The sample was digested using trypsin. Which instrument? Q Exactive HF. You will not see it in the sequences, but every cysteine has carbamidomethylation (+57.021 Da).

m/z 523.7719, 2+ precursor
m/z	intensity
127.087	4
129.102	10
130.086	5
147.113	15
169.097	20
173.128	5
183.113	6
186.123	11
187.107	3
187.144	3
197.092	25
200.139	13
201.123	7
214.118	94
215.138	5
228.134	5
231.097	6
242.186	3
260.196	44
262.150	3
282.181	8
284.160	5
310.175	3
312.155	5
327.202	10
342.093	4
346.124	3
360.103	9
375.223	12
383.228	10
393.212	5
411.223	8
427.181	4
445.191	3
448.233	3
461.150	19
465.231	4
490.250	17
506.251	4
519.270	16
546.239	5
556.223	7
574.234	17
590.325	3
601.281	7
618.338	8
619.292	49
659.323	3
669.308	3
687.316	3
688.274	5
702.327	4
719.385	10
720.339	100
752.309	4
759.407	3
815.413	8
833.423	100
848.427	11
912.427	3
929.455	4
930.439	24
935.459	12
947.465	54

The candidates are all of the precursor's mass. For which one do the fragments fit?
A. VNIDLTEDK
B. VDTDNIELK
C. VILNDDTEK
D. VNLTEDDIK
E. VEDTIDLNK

Candidate D: VNLTEDDIK. Matched b and y ions by option: 6 for A, 3 for B, 2 for C, 10 for D and 3 for E.

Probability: 0.99
Ion assignments: {"y1-H2O": 129.10, "y1-NH3": 130.09, "y1": 147.11, "a2": 186.12, "int. LT-CO": 187.14, "b2-NH3": 197.09, "int. NL-CO": 200.14, "b2": 214.12, "int. LT": 215.14, "int. NL": 228.13, "int. TE": 231.10, "y2-H2O": 242.19, "y2": 260.20, "b3-NH3": 310.18, "b3": 327.20, "int. EDD-H2O": 342.09, "int. TED": 346.12, "int. EDD": 360.10, "y3": 375.22, "b4-NH3": 411.22, "int. TEDD": 461.15, "y8-H2O++": 465.23, "y4": 490.25, "y5-H2O": 601.28, "y5": 619.29, "y6-H2O": 702.33, "y6": 720.34, "y7-H2O": 815.41, "y7": 833.42, "y8-H2O": 929.46, "y8-NH3": 930.44, "y8": 947.47}